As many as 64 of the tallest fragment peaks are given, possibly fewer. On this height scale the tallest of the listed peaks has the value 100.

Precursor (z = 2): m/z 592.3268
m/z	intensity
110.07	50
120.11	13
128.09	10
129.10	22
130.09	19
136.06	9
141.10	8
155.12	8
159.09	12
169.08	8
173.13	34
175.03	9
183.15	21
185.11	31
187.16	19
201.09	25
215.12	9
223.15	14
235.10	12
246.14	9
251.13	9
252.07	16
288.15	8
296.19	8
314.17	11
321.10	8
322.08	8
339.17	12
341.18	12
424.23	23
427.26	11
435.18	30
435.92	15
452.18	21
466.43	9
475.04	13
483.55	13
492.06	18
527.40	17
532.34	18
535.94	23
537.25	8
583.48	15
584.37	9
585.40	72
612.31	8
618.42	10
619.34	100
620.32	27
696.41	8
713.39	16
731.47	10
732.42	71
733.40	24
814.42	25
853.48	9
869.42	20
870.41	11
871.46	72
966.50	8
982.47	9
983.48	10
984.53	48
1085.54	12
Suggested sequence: LSNHISSLFR[Label:13C(6)15N(4)]
P(correct): 99%
Competing matches: none
Modified residues: a heavy SILAC label on R10 | Precursor error: +0.5 ppm | Intensity explained: 49% | Backbone bonds with an ion: 7 of 9 | Observed mass: 1182.639 Da | Order taken from the database: S7-F9
Fragment ions:
  185.11 y1
  532.34 y4
  619.34 y5
  732.42 y6
  869.42 y7
  983.48 y8
  535.94 y9^2
  201.09 b2
  452.18 b4
  314.17 y2-H2O
  427.26 y3-H2O
  966.50 y8-NH3
  183.15 b2-H2O
  982.47 b9-NH3
  173.13 a2
  424.23 a4
  537.25 a5
  435.18 b4-NH3 or y7^2
  583.48 prec-H2O^2
  110.07 immonium H
  120.11 immonium F
  620.32 y5 M+1
  733.40 y6 M+1
  870.41 y7 M+1

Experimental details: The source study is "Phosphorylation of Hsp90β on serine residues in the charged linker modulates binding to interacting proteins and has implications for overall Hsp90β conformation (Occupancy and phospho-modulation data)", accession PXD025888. The material is from Homo sapiens. Acquired on Orbitrap Fusion. Fragments were measured at unit resolution, so match them within 0.5 m/z.